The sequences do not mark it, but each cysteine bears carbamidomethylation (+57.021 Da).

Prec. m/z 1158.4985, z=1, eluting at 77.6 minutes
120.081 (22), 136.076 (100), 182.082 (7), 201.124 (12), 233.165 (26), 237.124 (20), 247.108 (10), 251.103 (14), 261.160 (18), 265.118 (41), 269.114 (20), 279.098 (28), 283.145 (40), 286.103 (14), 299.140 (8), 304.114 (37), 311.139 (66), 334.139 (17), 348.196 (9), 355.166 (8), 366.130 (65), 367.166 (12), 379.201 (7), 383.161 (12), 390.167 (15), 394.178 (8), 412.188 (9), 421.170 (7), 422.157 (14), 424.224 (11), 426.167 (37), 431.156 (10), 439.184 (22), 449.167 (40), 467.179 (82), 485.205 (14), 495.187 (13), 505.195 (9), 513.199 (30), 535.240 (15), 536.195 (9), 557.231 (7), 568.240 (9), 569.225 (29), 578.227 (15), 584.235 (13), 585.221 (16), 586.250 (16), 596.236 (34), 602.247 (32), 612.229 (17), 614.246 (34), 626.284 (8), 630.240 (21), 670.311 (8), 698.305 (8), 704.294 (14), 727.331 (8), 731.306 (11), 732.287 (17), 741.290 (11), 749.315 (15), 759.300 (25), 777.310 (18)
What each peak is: 182.082: y1; 269.114: y2; 265.118: b2; 467.179: b4; 630.240: b5; 777.310: b6; 251.103: y2-H2O; 449.167: b4-H2O; 612.229: b5-H2O; 759.300: b6-H2O; 237.124: a2; 439.184: a4; 602.247: a5; 749.315: a6; 286.103: int. TSD-H2O; 304.114: int. TSD; 366.130: int. SDY; 424.224: int. YFI; 426.167: int. DYF; 513.199: int. SDYF; 120.081: immonium F; 136.076: immonium Y
Proposed peptide: YTSDYFISY (firm, 99%)
Molecular formula: C56H71N9O18 | Theoretical neutral mass: 1157.4917 Da | Backbone bonds with an ion: 6 of 8 | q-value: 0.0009 | Species: Homo sapiens

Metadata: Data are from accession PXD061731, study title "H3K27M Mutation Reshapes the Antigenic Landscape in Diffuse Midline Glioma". Species sampled: Homo sapiens. Sample conditions: strain: BT245; material: cells; genotype: H3K27M mutant (parental); health: diffuse midline glioma, H3K27-altered; treatment: untreated; medium: tumour stem medium; extract: HLA class I immunoprecipitation (W6/32). These peptides were analyzed without prior protease digestion. Mass spectrometer Orbitrap Exploris 480, fragmentation HCD.